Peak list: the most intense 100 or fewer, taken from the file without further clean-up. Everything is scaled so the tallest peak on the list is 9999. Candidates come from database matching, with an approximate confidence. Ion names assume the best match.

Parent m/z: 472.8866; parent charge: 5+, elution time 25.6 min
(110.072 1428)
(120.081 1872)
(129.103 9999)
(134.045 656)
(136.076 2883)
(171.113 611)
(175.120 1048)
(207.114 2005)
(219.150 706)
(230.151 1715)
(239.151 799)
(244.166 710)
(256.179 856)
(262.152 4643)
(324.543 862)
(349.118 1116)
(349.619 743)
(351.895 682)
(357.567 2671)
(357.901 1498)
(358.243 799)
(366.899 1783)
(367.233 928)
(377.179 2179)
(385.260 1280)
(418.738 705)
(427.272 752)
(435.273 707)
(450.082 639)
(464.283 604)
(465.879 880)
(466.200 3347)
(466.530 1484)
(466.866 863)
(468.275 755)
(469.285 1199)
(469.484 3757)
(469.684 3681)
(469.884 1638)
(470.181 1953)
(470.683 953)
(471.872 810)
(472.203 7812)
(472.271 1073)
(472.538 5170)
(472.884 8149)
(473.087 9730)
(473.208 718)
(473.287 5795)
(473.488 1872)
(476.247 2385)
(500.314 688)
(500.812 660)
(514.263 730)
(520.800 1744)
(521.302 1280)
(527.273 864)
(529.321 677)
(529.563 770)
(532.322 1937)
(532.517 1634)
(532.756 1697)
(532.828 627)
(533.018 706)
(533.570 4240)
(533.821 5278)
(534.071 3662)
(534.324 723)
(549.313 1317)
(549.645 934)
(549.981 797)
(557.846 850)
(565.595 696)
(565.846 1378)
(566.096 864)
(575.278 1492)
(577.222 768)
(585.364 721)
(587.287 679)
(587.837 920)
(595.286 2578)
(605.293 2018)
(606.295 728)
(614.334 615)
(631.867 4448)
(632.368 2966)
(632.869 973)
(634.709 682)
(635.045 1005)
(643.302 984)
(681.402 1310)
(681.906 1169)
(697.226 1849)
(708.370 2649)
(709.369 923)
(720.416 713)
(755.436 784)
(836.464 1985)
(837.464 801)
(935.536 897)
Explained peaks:
| m/z | ion |
|---|---|
| 110.072 | imm(H) |
| 120.081 | imm(F) |
| 134.045 | y1 |
| 230.151 | b2 |
| 358.243 | b6^2 |
| 366.899 | b9^3 |
| 367.233 | b9^3 M+1 |
| 418.738 | y7^2 |
| 468.275 | y8^2 |
| 469.285 | precursor-18^5 |
| 469.484 | precursor-17^5 |
| 469.684 | precursor-17^5 M+1 |
| 469.884 | precursor-17^5 M+2 |
| 472.884 | precursor^5 |
| 473.087 | precursor^5 M+1 |
| 473.287 | precursor^5 M+2 |
| 473.488 | precursor^5 M+3 |
| 500.314 | b8^2 |
| 500.812 | b8^2 M+1 |
| 532.322 | y9^2 |
| 532.828 | y9^2 M+1 |
| 549.313 | y14^3 |
| 549.645 | y14^3 M+1 |
| 549.981 | y14^3 M+2 |
| 585.364 | b10^2 |
| 587.837 | y10-17^2 |
| 595.286 | y5 |
| 631.867 | y11^2 |
| 632.368 | y11^2 M+1 |
| 632.869 | y11^2 M+2 |
| 634.709 | y16^3 |
| 635.045 | y16^3 M+1 |
| 681.402 | y12^2 |
| 681.906 | y12^2 M+1 |
| 708.370 | y6 |
| 709.369 | y6 M+1 |
| 836.464 | y7 |
| 837.464 | y7 M+1 |
| 935.536 | y8 |
Peptide: TKTKKKHFVAQKVKLFRASD (prob. 99%)
Precursor mass error: +4.8 ppm
Matched intensity: 43%
Bond coverage: 12 of 19
Organism: Homo sapiens
Order not shown by the fragments: T1-K2, T3-K4, H7-F8, F16-S19

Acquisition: The sample was sourced from Homo sapiens. Ion dissociation was performed by HCD.